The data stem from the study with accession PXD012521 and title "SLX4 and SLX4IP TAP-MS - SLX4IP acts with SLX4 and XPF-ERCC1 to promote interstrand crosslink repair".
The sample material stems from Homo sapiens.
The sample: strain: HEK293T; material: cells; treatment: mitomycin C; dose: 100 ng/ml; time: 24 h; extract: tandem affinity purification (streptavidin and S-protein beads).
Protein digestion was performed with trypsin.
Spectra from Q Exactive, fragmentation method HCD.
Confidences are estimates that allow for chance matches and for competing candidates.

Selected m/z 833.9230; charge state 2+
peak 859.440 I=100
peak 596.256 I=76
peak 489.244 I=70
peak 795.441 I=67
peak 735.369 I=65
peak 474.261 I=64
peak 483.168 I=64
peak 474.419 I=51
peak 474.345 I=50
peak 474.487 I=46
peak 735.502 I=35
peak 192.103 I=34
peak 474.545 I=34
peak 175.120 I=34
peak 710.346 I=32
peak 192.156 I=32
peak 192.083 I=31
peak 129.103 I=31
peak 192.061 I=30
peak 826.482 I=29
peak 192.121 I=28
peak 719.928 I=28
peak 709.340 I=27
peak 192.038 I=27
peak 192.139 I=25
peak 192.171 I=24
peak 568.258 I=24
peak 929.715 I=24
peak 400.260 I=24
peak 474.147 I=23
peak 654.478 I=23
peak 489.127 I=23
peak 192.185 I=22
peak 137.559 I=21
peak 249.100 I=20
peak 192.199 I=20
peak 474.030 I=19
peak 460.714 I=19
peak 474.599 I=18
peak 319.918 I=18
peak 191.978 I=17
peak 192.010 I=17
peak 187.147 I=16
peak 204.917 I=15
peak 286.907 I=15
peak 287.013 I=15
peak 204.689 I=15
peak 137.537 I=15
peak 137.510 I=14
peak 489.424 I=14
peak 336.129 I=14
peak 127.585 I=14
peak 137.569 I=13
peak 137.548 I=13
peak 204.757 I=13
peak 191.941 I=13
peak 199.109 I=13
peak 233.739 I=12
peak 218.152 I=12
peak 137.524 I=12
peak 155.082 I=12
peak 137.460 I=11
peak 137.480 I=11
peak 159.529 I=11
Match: (pyro)-QHSM(ox)ILVPM(ox)NTPGVK
Match confidence: very high
Not ruled out: nothing close
Modifications: cyclisation to pyroglutamate on the N-terminus, oxidation on M4 and oxidation on M9; Calculated monoisotopic mass: 1665.8218 Da; Error: +5.8 ppm; Intensity explained: 25%; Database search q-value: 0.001; From protein: Acyl-CoA dehydrogenase family member 11 (ACAD11, Q709F0); Species: Homo sapiens; Measured neutral mass: 1665.831 Da; Residues whose order the peaks leave open: Q1-H2, P8-T11, P12-K15
Explained peaks:
mz,ion
129.103,y1-H2O
249.100,b2
336.129,b3
400.260,y4
483.168,b4
568.258,a5
596.256,b5
709.340,b6
795.441,y8-CH4SO
859.440,y8